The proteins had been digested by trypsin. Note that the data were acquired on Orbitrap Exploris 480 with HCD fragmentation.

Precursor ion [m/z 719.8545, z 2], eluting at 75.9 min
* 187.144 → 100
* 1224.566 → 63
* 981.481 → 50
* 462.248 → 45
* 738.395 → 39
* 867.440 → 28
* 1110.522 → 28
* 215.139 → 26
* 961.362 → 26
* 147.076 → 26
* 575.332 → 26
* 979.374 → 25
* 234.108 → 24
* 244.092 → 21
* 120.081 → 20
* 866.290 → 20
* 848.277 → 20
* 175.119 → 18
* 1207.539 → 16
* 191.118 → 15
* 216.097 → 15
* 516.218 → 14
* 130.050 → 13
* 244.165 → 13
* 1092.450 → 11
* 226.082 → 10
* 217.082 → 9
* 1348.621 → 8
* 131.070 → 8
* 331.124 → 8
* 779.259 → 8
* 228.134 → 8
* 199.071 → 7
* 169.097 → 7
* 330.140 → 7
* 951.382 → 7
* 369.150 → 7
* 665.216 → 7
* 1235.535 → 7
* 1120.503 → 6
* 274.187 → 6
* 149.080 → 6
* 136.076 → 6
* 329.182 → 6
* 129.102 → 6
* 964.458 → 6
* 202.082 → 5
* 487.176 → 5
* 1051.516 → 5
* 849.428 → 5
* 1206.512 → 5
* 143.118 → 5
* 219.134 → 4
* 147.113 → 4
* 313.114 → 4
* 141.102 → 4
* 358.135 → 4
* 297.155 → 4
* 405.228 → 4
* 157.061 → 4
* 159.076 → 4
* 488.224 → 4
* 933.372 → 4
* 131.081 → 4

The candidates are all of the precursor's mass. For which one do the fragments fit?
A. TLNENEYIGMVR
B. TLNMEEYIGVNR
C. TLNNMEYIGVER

TLNENEYIGMVR, choice A. For the b and y ions, the match counts are 12 for A, 5 for B and 5 for C.

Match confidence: near certain, 99%
Peak annotations:
175.119 → y1 +R
274.187 → y2 +V
405.228 → y3 +M
462.248 → y4 +G
575.332 → y5 +I
738.395 → y6 +Y
867.440 → y7 +E
981.481 → y8 +N
1110.522 → y9 +E
1224.566 → y10 +N
215.139 → b2 +TL
329.182 → b3 +N
849.428 → y7-H2O
964.458 → y8-NH3
1207.539 → y10-NH3
187.144 → a2
216.097 → internal-NE-CO
226.082 → internal-NE-H2O
228.134 → internal-LN
244.092 → internal-NE
358.135 → internal-NEN
487.176 → internal-NENE
136.076 → imm Y